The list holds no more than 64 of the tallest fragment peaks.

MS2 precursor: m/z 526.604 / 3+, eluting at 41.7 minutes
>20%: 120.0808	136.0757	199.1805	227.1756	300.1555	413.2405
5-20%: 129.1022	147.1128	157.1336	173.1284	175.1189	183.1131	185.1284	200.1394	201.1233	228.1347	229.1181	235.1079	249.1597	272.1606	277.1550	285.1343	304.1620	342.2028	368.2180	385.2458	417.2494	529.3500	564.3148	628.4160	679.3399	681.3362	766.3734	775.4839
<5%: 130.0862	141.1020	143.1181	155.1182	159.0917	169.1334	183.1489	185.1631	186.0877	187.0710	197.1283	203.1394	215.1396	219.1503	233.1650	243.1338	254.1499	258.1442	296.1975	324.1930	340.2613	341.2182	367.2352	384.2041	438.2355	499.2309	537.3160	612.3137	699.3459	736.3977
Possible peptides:
  FHVDLSLSDFIER - 99%
Theoretical neutral mass: 1576.7886 Da; Explained intensity: 22%; Backbone bonds with an ion: 11 of 12; Neutral mass: 1576.790 Da; Order not shown by the fragments: F1-H2
Interpreted peaks: 175.1189 = y1 +R, 304.1620 = y2 +E, 417.2494 = y3 +I, 564.3148 = y4 +F, 679.3399 = y5 +D, 766.3734 = y6 +S, 285.1343 = b2 +FH, 384.2041 = b3 +V, 499.2309 = b4 +D, 612.3137 = b5 +L, 699.3459 = b6 +S, 681.3362 = b6-H2O, 120.0808 = imm(F)

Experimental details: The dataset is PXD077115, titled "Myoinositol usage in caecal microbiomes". Species of origin: Gallus gallus. The sample: material: enrichment culture cell pellet from caecal digesta; treatment: 13C-labelled myo-inositol, 1 mM; dose: 1 mM; time: 8 hour incubation; medium: anaerobic minimal medium, 39 °C. Digestion of the proteins employed trypsin. The mass spectrometer used was Q Exactive HF, with HCD as the fragmentation method.